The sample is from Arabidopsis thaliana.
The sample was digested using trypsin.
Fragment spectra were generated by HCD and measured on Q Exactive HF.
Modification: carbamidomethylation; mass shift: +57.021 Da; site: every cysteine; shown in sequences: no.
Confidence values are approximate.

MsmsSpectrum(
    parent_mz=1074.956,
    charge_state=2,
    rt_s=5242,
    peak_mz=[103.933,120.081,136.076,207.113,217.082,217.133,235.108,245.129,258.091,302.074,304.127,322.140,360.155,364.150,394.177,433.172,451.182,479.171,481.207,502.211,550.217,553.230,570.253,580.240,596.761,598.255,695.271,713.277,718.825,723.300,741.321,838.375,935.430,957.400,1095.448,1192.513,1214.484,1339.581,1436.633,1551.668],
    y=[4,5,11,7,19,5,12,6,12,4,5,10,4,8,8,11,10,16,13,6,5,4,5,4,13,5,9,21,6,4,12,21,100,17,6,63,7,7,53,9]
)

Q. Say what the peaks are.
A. 394.177 is y3 +CSK; 481.207 is y4 +S; 741.321 is y6 +PY; 838.375 is y7 +P; 935.430 is y8 +P; 1095.448 is y9 +C; 1192.513 is y10 +P; 596.761 is y10++; 1339.581 is y11 +F; 1436.633 is y12 +P; 718.825 is y12++; 1551.668 is y13 +D; 235.108 is b2 +YA; 322.140 is b3 +S; 451.182 is b4 +E; 598.255 is b5 +F; 713.277 is b6 +D; 957.400 is b8 +PF; 1214.484 is b10 +PC; 304.127 is b3-H2O; 433.172 is b4-H2O; 580.240 is b5-H2O; 695.271 is b6-H2O; 207.113 is a2; 570.253 is a5; 217.082 is internal-SE; 217.133 is internal-PF-CO; 245.129 is internal-PF; 258.091 is internal-PC; 360.155 is internal-FDP; 364.150 is internal-SEF; 502.211 is internal-PFPC; 120.081 is immonium F; 136.076 is immonium Y

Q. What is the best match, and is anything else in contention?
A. YASEFDPFPCPPPYSCSK - very high, 99%